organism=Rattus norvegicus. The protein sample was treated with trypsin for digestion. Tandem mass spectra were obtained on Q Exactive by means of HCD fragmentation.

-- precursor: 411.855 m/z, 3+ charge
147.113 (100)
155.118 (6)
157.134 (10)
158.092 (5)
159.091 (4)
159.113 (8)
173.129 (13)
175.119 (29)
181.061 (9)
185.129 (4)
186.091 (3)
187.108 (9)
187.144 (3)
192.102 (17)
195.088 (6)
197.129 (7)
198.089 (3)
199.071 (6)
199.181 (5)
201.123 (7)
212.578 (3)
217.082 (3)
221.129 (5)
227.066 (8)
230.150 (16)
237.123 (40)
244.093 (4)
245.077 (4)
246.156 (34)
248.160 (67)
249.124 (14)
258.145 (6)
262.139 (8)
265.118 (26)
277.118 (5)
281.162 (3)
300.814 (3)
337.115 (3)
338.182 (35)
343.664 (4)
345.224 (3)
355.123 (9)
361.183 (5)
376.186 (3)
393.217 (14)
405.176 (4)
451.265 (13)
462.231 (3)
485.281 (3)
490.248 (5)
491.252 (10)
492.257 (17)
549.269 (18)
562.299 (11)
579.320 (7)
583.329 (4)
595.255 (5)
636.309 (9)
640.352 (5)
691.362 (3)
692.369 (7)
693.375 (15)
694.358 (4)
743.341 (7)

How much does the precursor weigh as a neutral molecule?
From (m/z − 1.00728) × 3 we get 1232.543 Da.

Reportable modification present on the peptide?
No, there is none to report.

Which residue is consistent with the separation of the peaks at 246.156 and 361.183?
For a gap of 115.027, the match is aspartate (D), with residue mass 115.027.

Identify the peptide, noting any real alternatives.
FEDVGHSTDAR
Conf.: firm, 99%

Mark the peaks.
[(175.119, "y1"), (246.156, "y2"), (361.183, "y3"), (462.231, "y4"), (343.664, "y6++"), (743.341, "y7"), (277.118, "b2"), (158.092, "y1-NH3"), (249.124, "a2")]

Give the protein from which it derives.
Cytochrome b5 (Cyb5a, P00173), residues 63 to 73 (shared; other genes: 1).

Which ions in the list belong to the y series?
y1, y2, y3, y4, y6 and y7.

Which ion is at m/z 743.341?
m/z 743.341 corresponds to y7, i.e. the last 7 residues (GHSTDAR), charge 1+.

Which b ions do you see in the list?
b2.